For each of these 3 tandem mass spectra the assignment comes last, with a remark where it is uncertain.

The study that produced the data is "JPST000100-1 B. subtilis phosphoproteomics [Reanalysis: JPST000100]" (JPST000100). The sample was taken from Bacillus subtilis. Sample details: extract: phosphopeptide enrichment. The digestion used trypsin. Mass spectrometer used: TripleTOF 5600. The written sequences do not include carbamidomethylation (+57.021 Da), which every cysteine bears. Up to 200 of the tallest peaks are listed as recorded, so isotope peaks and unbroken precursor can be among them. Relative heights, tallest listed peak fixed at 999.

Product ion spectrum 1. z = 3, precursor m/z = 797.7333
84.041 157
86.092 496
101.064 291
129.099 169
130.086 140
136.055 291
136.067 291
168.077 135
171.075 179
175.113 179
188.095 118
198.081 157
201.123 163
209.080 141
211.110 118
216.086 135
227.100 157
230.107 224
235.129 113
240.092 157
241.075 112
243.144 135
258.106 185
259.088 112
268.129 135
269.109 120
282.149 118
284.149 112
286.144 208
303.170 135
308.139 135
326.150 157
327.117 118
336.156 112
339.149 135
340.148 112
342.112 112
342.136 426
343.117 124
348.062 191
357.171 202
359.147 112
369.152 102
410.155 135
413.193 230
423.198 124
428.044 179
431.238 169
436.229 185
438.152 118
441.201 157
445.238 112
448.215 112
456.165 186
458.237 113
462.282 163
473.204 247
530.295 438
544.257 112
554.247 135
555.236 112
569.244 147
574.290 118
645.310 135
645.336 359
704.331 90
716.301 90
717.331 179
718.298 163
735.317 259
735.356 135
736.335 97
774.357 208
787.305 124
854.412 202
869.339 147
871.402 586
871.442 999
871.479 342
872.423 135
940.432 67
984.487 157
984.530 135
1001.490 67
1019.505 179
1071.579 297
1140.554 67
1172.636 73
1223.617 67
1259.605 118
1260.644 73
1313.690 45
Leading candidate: NTQEVYVQGLSTSLPEDVQQR
Probability correct: 0.90
Also possible: nothing close
Chemical formula: C101H163N29O38
Precursor error: +2.8 ppm
Bonds covered: 9 of 20
Peak identities:
431.238	y3
530.295	y4
645.336	y5
871.442	y7
984.530	y8
1259.605	y11
473.204	b4
735.317	b6
1019.505	b9
854.412	y7-NH3
326.150	b3-H2O
456.165	b4-NH3
554.247	b5-H2O
555.236	b5-NH3
717.331	b6-H2O
718.298	b6-NH3
1001.490	b9-H2O
441.201	int(PEDV)

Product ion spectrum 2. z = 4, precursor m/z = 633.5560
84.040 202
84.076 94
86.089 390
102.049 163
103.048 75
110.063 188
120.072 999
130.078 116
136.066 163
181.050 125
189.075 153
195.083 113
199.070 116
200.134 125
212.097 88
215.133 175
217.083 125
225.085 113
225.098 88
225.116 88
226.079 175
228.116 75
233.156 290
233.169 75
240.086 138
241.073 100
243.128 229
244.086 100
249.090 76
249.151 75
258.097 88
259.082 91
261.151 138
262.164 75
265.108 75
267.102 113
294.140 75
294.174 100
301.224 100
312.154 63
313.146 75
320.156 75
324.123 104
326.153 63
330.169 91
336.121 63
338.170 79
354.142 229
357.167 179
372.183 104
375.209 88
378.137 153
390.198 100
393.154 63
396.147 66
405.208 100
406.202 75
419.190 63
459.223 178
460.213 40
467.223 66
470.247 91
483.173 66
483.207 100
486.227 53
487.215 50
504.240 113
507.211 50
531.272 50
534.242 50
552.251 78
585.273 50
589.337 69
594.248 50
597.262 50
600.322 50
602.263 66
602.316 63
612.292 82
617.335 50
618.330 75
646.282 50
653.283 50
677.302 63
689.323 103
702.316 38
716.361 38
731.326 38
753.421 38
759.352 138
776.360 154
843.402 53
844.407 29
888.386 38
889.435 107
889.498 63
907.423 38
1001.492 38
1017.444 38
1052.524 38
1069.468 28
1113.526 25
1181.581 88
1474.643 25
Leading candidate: FLENLFSEQEIEYLSHEEFK
Probability correct: 0.90
Also possible: nothing close
Chemical formula: C117H167N25O38
Precursor error: +1.8 ppm
Bonds covered: 7 of 19
Peak identities:
689.323	y5
776.360	y6
889.435	y7
1052.524	y8
390.198	b3
504.240	b4
617.335	b5
405.208	y3-H2O
406.202	y3-NH3
486.227	b4-H2O
487.215	b4-NH3
233.169	a2
844.407	prec 3+

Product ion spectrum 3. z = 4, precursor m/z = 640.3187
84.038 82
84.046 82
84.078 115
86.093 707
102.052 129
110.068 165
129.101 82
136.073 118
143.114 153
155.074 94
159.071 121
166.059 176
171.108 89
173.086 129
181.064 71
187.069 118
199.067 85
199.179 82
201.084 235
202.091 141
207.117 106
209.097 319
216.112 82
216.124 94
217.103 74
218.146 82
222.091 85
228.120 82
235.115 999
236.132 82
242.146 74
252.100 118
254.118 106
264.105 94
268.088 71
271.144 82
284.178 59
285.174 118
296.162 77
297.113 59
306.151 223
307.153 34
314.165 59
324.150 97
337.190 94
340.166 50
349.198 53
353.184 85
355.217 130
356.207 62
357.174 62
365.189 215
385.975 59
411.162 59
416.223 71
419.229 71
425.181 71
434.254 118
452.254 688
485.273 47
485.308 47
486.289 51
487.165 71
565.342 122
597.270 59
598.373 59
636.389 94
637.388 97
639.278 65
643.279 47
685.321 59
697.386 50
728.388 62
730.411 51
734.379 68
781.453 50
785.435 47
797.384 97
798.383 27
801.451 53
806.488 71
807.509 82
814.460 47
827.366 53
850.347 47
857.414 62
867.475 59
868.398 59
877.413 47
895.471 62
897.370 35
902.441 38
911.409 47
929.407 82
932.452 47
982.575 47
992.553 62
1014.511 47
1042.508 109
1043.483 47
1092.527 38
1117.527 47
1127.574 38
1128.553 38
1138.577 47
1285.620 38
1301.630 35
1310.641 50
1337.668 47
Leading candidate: EAILNRESQS(ph)STGIGEGIAIPHAK
Probability correct: 0.30
Also possible: EAILNRES(ph)QSSTGIGEGIAIPHAK, probability 0.25; EAILNRESQSS(ph)TGIGEGIAIPHAK, probability 0.20; EAILNRESQSST(ph)GIGEGIAIPHAK, probability 0.10
The peaks do not settle the modification site.
Peak identities (top candidate):
218.146	y2
452.254	y4
565.342	y5
636.389	y6
806.488	y8
992.553	y10
201.084	b2
314.165	b3
697.386	b6
349.198	b6 2+
129.101	y1-H2O
296.162	b3-H2O
895.471	b8-H2O
102.052	a1
242.146	int(GIA)
306.151	int(PHA)
357.174	int(GIGE)
86.093	Imm-L/I
110.068	Imm-H
307.153	int(PHA) 13C